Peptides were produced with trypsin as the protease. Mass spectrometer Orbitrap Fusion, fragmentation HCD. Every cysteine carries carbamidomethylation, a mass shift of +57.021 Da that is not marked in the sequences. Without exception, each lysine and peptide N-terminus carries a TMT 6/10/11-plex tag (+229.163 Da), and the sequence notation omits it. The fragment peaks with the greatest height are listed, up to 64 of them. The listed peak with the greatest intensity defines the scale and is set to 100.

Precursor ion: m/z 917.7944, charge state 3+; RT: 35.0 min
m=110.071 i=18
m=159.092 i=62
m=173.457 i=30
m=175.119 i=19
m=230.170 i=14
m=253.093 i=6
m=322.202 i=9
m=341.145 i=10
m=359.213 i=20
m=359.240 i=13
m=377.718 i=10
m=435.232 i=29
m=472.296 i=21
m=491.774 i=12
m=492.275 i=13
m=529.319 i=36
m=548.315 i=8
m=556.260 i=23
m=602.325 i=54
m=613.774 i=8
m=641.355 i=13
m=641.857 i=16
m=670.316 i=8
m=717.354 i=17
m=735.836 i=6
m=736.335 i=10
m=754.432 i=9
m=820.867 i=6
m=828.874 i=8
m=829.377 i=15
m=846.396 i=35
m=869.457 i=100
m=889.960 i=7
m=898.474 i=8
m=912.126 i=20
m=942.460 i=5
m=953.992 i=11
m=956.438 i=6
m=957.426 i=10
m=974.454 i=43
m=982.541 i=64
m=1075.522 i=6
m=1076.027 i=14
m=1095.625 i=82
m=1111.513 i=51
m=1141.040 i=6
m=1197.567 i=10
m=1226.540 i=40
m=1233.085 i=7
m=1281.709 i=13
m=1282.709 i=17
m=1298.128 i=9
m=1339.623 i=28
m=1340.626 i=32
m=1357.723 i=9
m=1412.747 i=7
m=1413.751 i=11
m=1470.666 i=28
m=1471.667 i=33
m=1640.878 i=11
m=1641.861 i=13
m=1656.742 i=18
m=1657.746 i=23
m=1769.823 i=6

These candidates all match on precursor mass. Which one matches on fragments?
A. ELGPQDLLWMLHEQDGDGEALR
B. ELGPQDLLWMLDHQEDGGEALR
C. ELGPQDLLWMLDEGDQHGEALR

Answer: B

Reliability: 99%
Assigned peaks: 110.071 Imm-H; 159.092 Imm-W; 175.119 y1; 230.170 intact tag; 253.093 DH internal; 341.145 PQD internal; 359.213 b1; 359.240 y3; 472.296 b2; 529.319 b3; 556.260 y10^2; 602.325 y6; 613.774 y11^2; 670.316 y12^2; 717.354 y7; 735.836 y13^2; 736.335 y13^2 13C; 754.432 b5; 828.874 y14^2; 829.377 y14^2 13C; 846.396 y8; 869.457 b6; 956.438 y9-H2O; 957.426 y9-NH3; 974.454 y9; 982.541 b7; 1075.522 b16^2; 1076.027 b16^2 13C; 1095.625 b8; 1111.513 y10; 1226.540 y11; 1281.709 b9; 1282.709 b9 13C; 1339.623 y12; 1340.626 y12 13C; 1412.747 b10; 1413.751 b10 13C; 1470.666 y13; 1471.667 y13 13C; 1656.742 y14; 1657.746 y14 13C; 1769.823 y15